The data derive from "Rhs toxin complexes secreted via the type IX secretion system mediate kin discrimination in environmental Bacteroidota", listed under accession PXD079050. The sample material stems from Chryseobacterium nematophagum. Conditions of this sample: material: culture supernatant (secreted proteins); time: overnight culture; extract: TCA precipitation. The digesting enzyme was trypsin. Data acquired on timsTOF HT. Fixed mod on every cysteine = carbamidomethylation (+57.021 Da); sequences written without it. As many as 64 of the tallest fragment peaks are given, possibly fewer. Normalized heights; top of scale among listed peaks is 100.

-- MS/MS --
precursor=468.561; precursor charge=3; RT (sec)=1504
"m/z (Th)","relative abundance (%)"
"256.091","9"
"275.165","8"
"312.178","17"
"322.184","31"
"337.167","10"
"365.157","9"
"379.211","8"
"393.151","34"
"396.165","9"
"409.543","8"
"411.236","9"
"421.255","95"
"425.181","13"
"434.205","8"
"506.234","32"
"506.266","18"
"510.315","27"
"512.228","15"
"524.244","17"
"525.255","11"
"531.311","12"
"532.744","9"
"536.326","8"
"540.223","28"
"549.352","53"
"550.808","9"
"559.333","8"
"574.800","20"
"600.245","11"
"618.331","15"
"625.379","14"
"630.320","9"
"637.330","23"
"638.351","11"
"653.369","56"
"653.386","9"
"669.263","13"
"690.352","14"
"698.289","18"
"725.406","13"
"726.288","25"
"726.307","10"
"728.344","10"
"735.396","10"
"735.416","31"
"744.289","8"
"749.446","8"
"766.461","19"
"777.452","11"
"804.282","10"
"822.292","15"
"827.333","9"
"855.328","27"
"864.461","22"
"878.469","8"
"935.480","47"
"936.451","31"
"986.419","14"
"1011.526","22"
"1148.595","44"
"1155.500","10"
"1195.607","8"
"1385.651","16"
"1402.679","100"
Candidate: NYDGLLGYGEFR (likely, 80%)
Assigned peaks: {"y2+": 322.184, "y9+": 1011.526, "y9++": 506.266, "y6+": 728.344, "y3-NH3+": 434.205}